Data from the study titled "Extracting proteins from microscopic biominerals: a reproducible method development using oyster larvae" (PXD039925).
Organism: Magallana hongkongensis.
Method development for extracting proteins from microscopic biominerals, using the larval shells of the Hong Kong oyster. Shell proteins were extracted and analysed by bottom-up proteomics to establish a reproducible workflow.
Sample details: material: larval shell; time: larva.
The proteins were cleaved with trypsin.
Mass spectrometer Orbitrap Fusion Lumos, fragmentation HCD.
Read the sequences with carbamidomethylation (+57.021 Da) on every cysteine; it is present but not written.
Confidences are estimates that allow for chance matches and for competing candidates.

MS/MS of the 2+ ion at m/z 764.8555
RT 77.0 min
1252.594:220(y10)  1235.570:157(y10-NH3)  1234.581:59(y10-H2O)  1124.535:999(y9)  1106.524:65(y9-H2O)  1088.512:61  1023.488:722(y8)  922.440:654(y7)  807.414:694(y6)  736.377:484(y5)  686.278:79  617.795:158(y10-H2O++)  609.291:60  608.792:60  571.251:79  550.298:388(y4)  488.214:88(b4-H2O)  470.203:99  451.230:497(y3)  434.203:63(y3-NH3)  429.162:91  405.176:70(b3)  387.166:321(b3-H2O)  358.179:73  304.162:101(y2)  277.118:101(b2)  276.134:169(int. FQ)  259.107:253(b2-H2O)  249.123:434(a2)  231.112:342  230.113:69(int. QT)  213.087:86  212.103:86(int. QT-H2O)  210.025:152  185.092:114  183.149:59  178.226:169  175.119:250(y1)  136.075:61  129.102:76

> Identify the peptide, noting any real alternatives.
EFQTTDAWVFER 99%

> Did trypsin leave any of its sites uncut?
The peptide contains none.

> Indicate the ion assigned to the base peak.
Ion: y9. m/z: 1124.535. Corresponds to the last 9 residues (TTDAWVFER), charge 1+.

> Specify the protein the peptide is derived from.
EF-hand domain-containing protein (A0A8W8KF19, Magallana gigas), residues 143 to 154.

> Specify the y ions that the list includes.
y1, y2, y3, y4, y5, y6, y7, y8, y9 and y10.